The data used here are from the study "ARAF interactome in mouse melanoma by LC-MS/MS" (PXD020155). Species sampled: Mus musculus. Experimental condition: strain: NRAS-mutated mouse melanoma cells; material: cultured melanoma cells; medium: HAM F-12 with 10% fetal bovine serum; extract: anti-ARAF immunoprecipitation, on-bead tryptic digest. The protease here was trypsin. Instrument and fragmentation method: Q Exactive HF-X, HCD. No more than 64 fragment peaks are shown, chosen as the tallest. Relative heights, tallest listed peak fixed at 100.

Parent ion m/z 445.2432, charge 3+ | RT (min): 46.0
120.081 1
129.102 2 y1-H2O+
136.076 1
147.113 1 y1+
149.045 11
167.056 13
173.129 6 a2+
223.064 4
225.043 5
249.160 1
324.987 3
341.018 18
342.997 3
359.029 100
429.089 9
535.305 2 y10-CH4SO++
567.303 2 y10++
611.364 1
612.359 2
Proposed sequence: SILRVDGDALM[+15.9949]K
Estimated confidence: tentative
Close rivals: none found
Neutral mass: 1332.708 Da